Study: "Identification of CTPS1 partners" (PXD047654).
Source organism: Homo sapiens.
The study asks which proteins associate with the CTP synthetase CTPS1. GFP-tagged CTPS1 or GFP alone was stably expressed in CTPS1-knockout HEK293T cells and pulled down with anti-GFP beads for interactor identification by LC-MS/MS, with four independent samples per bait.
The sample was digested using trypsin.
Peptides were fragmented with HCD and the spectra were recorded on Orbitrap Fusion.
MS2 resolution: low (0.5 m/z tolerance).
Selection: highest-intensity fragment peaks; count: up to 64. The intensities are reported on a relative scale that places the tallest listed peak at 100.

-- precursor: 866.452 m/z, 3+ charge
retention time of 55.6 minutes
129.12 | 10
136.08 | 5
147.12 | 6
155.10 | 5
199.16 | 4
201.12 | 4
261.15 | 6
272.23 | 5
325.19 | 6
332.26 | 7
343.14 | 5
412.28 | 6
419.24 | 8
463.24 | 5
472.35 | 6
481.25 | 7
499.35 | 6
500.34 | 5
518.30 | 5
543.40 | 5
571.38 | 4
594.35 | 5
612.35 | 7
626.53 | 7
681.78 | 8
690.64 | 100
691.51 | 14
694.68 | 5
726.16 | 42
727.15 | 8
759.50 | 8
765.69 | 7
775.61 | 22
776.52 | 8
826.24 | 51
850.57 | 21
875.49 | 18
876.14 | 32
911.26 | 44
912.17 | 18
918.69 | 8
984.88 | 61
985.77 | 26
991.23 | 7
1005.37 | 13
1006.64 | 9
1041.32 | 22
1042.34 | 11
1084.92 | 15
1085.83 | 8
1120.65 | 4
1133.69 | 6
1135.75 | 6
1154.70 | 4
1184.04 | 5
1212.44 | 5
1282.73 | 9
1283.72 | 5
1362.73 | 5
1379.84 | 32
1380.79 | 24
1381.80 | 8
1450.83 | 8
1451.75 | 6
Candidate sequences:
- SSGPTSLFAVTVAPPGARQGQQQAGGK (prob. 0.99)
Mods: none | Monoisotopic mass: 2596.3358 Da | Explained intensity: 65% | Bond coverage: 15 of 26 | From protein: Heterogeneous nuclear ribonucleoprotein U (HNRNPU, Q00839) | Taxon: Homo sapiens
What each peak is:
129.12 | 10 [y1-H2O]
136.08 | 5 [?]
147.12 | 6 [?]
155.10 | 5 [?]
199.16 | 4 [?]
201.12 | 4 [?]
261.15 | 6 [y3]
272.23 | 5 [?]
325.19 | 6 [?]
332.26 | 7 [y4]
343.14 | 5 [?]
412.28 | 6 [b5-H2O]
419.24 | 8 [?]
463.24 | 5 [?]
472.35 | 6 [?]
481.25 | 7 [?]
499.35 | 6 [b6-H2O]
500.34 | 5 [?]
518.30 | 5 [?]
543.40 | 5 [?]
571.38 | 4 [y6-NH3]
594.35 | 5 [?]
612.35 | 7 [b7-H2O]
626.53 | 7 [?]
681.78 | 8 [?]
690.64 | 100 [y14++]
691.51 | 14 [?]
694.68 | 5 [y21+++]
726.16 | 42 [y15++]
727.15 | 8 [?]
759.50 | 8 [b8-H2O]
765.69 | 7 [?]
775.61 | 22 [y16++]
776.52 | 8 [?]
826.24 | 51 [y17++]
850.57 | 21 [?]
875.49 | 18 [y18++]
876.14 | 32 [?]
911.26 | 44 [y19++]
912.17 | 18 [?]
918.69 | 8 [?]
984.88 | 61 [y20++]
985.77 | 26 [?]
991.23 | 7 [?]
1005.37 | 13 [b21++]
1006.64 | 9 [?]
1041.32 | 22 [y21++]
1042.34 | 11 [?]
1084.92 | 15 [y22++]
1085.83 | 8 [?]
1120.65 | 4 [?]
1133.69 | 6 [b23++]
1135.75 | 6 [?]
1154.70 | 4 [?]
1184.04 | 5 [y24++]
1212.44 | 5 [y25++]
1282.73 | 9 [y13]
1283.72 | 5 [y13 isotope]
1362.73 | 5 [y14-NH3]
1379.84 | 32 [y14]
1380.79 | 24 [y14 isotope]
1381.80 | 8 [?]
1450.83 | 8 [y15]
1451.75 | 6 [y15 isotope]